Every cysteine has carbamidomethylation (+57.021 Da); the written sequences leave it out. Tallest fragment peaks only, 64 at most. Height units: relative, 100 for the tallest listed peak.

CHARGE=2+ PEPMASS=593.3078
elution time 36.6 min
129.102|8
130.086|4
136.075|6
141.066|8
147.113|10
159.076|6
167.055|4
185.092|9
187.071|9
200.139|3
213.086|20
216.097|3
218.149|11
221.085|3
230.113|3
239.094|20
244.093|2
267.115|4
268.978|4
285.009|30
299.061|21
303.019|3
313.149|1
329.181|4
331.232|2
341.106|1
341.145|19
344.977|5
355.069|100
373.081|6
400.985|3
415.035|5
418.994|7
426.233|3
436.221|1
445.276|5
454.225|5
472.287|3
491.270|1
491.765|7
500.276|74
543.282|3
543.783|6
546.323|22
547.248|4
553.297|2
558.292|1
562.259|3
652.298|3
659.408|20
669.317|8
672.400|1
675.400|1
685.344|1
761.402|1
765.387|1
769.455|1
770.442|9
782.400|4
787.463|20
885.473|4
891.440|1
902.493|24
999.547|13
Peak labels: 147.113 y1, 218.149 y2, 331.232 y3, 445.276 y4, 546.323 y5, 659.408 y6, 787.463 y7, 902.493 y8, 999.547 y9, 500.276 y9++, 187.071 b2, 129.102 y1-H2O, 130.086 y1-NH3, 200.139 y2-H2O, 769.455 y7-H2O, 770.442 y7-NH3, 885.473 y8-NH3, 491.270 y9-H2O++, 491.765 y9-NH3++, 159.076 a2, 185.092 int(DP-CO), 213.086 int(DP), 216.097 int(TN), 244.093 int(DQ), 329.181 int(ITN), 341.145 int(PDQ), 454.225 int(PDQI), 669.317 int(PDQITN)
Rank 1: ADPDQITNIAK
Confidence: 0.99
Could also be: nothing close
Molecular formula: C50H84N14O19 | Theoretical neutral mass: 1184.6037 Da | Precursor error: -2.2 ppm | Cleavages seen: 9 of 10 | Protein: N-acetylglucosamine-6-sulfatase (GNS, P15586) | Taxon: Homo sapiens | Observed mass: 1184.601 Da | Order not shown by the fragments: A1-D2

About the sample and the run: The sample was taken from Homo sapiens. The fragments were produced by HCD.